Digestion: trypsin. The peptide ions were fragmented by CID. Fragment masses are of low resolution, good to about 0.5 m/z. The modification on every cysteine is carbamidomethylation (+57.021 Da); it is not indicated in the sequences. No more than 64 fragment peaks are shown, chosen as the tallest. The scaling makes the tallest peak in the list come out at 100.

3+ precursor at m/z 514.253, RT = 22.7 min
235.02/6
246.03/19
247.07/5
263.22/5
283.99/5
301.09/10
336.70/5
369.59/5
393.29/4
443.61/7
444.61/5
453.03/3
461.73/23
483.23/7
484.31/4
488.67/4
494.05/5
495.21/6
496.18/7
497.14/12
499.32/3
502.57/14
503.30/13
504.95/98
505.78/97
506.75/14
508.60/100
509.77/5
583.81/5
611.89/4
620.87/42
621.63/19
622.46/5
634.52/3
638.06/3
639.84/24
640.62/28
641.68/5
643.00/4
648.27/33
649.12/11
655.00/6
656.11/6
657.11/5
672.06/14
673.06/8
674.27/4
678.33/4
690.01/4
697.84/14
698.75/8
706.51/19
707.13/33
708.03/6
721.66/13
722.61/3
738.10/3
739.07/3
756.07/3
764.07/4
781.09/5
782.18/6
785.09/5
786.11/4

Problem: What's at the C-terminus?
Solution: Lysine, written K.

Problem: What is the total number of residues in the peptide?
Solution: Residues: 13.

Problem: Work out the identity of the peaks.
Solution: 246.03 is y2 | 672.06 is y5 | 620.87 is y10++ | 707.13 is y12++ | 301.09 is b3 | 648.27 is b11++ | 697.84 is b12++ or y12-H2O++

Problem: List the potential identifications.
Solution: KGDPQETICHEVK - 99%

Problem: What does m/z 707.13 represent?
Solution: The peak at m/z 707.13 comes from y12++, that is, the last 12 residues (GDPQETICHEVK), charge 2+.